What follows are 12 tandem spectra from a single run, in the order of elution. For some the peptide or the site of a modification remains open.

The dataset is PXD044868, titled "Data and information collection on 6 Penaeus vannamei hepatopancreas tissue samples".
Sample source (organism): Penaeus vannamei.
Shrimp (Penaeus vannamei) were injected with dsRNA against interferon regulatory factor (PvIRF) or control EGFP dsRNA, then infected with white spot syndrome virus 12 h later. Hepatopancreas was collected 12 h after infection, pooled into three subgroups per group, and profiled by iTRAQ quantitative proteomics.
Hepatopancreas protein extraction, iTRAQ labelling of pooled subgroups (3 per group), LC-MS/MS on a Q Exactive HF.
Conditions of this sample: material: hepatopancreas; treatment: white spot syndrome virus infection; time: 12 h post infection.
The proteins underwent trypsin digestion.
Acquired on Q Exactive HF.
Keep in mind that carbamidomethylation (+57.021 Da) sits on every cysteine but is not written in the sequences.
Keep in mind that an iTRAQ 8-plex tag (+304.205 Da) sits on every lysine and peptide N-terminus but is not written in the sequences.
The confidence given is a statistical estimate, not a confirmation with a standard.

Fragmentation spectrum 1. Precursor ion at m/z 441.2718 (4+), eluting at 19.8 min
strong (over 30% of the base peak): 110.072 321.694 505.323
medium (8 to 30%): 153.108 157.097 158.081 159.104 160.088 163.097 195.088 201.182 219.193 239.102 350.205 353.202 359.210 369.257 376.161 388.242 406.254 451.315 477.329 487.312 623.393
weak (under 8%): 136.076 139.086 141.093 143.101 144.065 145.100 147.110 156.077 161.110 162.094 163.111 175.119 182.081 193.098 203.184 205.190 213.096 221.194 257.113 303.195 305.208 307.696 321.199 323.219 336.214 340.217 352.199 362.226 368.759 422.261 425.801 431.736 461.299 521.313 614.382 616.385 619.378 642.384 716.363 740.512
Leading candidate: unknown

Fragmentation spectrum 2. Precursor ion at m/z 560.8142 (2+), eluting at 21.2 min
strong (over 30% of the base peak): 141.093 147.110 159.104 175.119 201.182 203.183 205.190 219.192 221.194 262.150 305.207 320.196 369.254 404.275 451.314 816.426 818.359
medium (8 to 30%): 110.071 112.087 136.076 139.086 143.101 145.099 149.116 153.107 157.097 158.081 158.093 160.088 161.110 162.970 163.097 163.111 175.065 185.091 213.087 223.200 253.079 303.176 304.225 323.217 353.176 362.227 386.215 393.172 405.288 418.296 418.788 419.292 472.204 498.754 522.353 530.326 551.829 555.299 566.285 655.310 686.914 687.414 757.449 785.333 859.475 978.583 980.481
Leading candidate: no confident match

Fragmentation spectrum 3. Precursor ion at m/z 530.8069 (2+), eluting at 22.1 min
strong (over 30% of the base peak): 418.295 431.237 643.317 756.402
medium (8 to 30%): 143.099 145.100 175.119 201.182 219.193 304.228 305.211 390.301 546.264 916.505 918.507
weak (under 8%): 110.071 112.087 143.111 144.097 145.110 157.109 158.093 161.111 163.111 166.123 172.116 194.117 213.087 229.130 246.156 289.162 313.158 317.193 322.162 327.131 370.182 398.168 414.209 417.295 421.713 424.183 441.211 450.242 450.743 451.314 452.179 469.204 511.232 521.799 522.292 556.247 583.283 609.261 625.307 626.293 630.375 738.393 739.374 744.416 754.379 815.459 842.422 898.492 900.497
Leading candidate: IPDNAAR (fairly high, 95%)
Peak assignments: 175.12 -> y1, 246.16 -> y2, 317.19 -> y3, 431.24 -> y4, 546.26 -> y5, 643.32 -> y6, 322.16 -> y6 2+, 418.30 -> b1, 630.38 -> b3, 744.42 -> b4, 815.46 -> b5, 157.11 -> y1-H2O, 158.09 -> y1-NH3, 229.13 -> y2-NH3, 414.21 -> y4-NH3, 625.31 -> y6-H2O, 626.29 -> y6-NH3, 313.16 -> y6-H2O 2+, 390.30 -> a1, 521.80 -> precursor-H2O 2+, 522.29 -> precursor-NH3 2+, 213.09 -> internal PD, 327.13 -> internal PDN, 398.17 -> internal PDNA, 469.20 -> internal PDNAA, 112.09 -> imm. R-NH3, 305.21 -> tag ion

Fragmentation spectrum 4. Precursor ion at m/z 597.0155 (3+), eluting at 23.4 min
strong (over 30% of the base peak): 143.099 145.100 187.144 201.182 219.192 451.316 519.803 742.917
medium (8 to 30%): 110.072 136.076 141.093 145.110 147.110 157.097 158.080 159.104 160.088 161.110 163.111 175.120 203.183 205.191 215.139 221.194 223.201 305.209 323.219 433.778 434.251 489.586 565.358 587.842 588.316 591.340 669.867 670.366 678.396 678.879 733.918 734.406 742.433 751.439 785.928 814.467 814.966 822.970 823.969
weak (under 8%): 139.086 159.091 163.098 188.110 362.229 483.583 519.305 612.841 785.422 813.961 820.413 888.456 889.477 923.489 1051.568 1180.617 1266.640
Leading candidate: EKGDWNK (medium, 75%)
Peak assignments: 451.32 -> y1, 565.36 -> y2, 751.44 -> y3, 923.49 -> y5, 678.40 -> y6 2+, 434.25 -> b1, 433.78 -> b2 2+, 519.80 -> b4 2+, 612.84 -> b5 2+, 669.87 -> b6 2+, 734.41 -> y3-NH3, 591.34 -> precursor-NH3 3+, 159.09 -> imm. W, 305.21 -> tag ion, 670.37 -> b6 2+ isotope

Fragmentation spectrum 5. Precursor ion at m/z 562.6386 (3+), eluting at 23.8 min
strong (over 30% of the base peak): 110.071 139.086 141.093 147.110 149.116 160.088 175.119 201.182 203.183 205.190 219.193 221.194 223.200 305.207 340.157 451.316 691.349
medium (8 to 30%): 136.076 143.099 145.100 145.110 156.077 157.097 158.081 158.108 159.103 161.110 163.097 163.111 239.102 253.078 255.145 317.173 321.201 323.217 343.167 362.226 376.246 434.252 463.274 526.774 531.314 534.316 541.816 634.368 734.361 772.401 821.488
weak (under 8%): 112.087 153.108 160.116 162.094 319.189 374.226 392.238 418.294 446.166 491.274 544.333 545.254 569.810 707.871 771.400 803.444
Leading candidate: GGESGFGRPPPAPR (low, 50%)
Peak assignments: 175.12 -> y1, 634.37 -> y6, 569.81 -> y11 2+, 526.77 -> b8 2+, 707.87 -> b12 2+, 255.15 -> y2-NH3, 112.09 -> imm. R-NH3

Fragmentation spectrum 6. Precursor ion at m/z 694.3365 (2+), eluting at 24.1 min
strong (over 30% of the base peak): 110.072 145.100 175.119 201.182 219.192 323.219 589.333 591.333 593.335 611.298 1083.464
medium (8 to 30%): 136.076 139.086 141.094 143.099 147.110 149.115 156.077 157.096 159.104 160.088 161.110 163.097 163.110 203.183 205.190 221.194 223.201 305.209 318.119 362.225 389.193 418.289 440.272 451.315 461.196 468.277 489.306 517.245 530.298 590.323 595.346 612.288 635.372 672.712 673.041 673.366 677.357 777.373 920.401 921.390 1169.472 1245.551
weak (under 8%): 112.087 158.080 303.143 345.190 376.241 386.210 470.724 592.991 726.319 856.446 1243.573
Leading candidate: YGHDYICR (medium, 70%)
Peak assignments: 175.12 -> y1, 611.30 -> y4, 726.32 -> y5, 920.40 -> y7, 468.28 -> b1, 777.37 -> b4, 389.19 -> b4 2+, 470.72 -> b5 2+, 318.12 -> y2-NH3, 110.07 -> imm. H, 112.09 -> imm. R-NH3, 136.08 -> imm. Y, 305.21 -> tag ion

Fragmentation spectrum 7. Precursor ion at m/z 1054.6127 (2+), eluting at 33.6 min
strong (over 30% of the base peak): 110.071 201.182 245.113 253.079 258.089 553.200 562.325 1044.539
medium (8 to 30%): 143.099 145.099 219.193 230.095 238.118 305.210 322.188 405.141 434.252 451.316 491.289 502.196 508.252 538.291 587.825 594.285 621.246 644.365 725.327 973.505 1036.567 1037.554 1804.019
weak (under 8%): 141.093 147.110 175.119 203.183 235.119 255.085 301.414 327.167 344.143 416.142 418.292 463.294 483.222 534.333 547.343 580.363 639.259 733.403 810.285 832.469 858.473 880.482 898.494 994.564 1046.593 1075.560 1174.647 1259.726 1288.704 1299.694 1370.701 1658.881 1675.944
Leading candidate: RIEENEVLIQEK (medium, 65%)
Peak assignments: 451.32 -> y1, 580.36 -> y2, 832.47 -> b4, 1075.56 -> b6, 538.29 -> b6 2+, 1174.65 -> b7, 587.83 -> b7 2+, 644.37 -> b8 2+, 1259.73 -> y8-NH3

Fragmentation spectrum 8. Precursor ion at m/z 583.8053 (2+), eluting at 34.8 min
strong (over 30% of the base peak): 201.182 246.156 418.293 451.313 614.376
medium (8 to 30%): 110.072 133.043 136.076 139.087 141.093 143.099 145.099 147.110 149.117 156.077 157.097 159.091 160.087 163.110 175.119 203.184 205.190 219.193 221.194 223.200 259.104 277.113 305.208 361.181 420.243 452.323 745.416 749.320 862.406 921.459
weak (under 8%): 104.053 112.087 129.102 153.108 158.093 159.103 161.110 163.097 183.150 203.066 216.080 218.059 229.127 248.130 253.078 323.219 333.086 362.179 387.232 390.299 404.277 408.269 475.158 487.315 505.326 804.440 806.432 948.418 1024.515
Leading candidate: ISWDDAR (medium, 70%); LSWDDAR (very low, 5%)
Mass alone cannot separate the I and L versions.
Peak assignments under the best match: 175.12 -> y1, 246.16 -> y2, 361.18 -> y3, 749.32 -> y6, 418.29 -> b1, 505.33 -> b2, 806.43 -> b4, 921.46 -> b5, 158.09 -> y1-NH3, 229.13 -> y2-NH3, 487.32 -> b2-H2O, 390.30 -> a1, 112.09 -> imm. R-NH3, 159.09 -> imm. W

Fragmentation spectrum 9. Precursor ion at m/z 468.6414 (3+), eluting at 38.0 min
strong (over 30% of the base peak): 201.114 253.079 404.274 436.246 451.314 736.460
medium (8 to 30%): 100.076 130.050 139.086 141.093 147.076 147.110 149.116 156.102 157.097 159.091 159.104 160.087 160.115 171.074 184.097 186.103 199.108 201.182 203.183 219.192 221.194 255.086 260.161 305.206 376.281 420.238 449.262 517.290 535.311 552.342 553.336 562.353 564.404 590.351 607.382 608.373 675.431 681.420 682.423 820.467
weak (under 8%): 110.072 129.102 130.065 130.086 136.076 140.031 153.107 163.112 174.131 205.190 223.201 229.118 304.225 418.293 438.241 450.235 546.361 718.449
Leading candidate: DPPILIK (low, 45%)
Peak assignments: 451.31 -> y1, 564.40 -> y2, 420.24 -> b1, 517.29 -> b2

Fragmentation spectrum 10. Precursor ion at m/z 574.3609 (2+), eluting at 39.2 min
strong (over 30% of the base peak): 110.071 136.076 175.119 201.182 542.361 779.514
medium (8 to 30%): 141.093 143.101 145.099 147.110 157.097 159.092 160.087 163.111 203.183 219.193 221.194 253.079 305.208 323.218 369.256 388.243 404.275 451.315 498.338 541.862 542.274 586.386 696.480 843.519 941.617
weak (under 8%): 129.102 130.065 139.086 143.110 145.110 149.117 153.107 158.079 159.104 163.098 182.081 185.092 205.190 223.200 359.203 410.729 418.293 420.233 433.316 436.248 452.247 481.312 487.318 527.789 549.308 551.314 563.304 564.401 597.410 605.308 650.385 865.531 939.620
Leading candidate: M(ox)VVPLLR (low, 45%)
Peak assignments: 175.12 -> y1, 498.34 -> y4, 597.41 -> y5, 696.48 -> y6, 452.25 -> b1, 551.31 -> b2, 650.39 -> b3, 481.31 -> y4-NH3, 487.32 -> b2-CH4SO, 586.39 -> b3-CH4SO, 542.36 -> precursor-CH4SO 2+

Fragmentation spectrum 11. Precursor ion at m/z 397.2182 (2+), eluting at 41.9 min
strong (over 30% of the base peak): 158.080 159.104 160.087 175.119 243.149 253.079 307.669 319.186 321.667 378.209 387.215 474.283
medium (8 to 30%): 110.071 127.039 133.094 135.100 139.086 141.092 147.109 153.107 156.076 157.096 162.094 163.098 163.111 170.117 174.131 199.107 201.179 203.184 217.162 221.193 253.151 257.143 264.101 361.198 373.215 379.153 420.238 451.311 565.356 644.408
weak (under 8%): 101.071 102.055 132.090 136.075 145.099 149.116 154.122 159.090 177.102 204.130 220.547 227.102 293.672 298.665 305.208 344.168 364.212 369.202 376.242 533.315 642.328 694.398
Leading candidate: unidentified

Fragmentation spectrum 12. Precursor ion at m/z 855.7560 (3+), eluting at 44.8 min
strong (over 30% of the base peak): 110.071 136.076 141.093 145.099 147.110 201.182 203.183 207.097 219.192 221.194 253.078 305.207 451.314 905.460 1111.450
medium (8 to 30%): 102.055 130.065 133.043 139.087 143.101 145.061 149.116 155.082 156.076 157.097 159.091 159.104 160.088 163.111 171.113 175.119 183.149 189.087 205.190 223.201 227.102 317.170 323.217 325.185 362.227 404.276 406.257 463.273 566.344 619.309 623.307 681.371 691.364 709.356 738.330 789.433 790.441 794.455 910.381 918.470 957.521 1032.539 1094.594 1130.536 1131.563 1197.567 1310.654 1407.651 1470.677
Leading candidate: unidentified